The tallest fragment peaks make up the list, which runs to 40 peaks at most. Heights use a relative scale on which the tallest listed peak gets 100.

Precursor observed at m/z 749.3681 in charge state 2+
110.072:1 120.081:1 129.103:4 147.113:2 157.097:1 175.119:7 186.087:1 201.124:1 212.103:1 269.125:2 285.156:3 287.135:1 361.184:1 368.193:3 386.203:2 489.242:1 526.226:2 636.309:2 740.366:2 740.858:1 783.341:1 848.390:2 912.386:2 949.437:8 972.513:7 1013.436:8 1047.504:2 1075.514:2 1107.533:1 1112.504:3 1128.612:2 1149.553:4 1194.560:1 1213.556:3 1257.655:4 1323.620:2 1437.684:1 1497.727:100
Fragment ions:
m/z 175.12: y1 +R
m/z 972.51: y10
m/z 1128.61: y11 +R
m/z 1257.66: y12 +E
m/z 526.23: b4
m/z 1323.62: b13
m/z 287.14: y2-NH3
m/z 740.37: p-H2O 2+
m/z 740.86: p-NH3 2+
m/z 1497.73: p
Proposed peptide: [Gln->pyro-Glu]-QEERPGGLSGLSER (0.90)
Chemical formula: C61H100N20O24
Monoisotopic mass: 1496.7219 Da
Error: -0.2 ppm
Matched intensity: 66%
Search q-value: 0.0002
From protein: Transcriptional regulatory protein DevR (DosR) (devR6, A0ABY3ZCD7)
Precursor neutral mass: 1496.722 Da
Order not fixed by the main ion series: Q1-E2, P5-E13

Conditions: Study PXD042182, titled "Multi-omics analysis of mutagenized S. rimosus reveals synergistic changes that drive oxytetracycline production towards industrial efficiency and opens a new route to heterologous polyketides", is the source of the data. Taxon: Streptomyces rimosus subsp. rimosus. Conditions of this sample: material: cells. The proteins were cleaved with trypsin. These spectra were measured on Q Exactive HF. The peak lists were processed by MaxQuant, which moves fragments of known charge to their 1+ m/z.